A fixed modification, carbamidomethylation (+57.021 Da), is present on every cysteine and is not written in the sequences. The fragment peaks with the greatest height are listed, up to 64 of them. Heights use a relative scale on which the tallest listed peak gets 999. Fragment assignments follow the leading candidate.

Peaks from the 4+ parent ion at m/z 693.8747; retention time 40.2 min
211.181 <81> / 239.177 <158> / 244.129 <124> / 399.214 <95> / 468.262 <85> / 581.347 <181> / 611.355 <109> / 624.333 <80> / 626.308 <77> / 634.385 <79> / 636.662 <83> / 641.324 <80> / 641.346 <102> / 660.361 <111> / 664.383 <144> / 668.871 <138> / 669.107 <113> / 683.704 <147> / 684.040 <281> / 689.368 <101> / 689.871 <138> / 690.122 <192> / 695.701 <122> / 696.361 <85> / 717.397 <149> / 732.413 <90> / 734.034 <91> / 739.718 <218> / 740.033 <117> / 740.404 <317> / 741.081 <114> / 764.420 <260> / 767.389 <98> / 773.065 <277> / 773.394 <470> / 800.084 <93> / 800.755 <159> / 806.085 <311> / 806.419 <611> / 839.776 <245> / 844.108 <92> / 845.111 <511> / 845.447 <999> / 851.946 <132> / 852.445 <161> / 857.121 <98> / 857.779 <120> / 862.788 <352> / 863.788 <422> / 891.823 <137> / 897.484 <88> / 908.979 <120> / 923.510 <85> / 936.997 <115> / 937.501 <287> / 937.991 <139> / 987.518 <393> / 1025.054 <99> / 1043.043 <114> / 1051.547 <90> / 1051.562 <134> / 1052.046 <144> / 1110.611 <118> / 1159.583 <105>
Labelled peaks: 634.385 [y5] | 664.383 [y11^2] | 851.946 [y14^2 +MED] | 936.997 [y16^2 +GI] | 987.518 [y17^2 +T] | 1051.547 [y18^2 +Q] | 773.065 [y20^3 +TN] | 806.085 [y21^3 +V] | 862.788 [y23^3 +GI] | 244.129 [b3 +SVG] | 1043.043 [y18-NH3^2] | 689.368 [precursor-H2O^4] | 773.394 [y20^3 13C] | 806.419 [y21^3 13C] | 852.445 [y14^2 13C] | 1052.046 [y18^2 13C]
Putative IDs: {"SVGIVTNQTGIMEDKTHLVDFLVQK": 0.90}
PTMs: none | Chemical formula: C122H202N32O39S | Bonds covered: 10 of 24 | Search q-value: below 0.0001 | Neutral mass: 2771.470 Da | Residues the ladder does not order: S1-V2, T6-N7, G10-I11, M12-D14, K15-D20, F21-K25

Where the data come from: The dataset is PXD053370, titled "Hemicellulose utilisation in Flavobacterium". Species: Flavobacterium sp. F52. The digesting enzyme was trypsin. MS instrument: Orbitrap Fusion.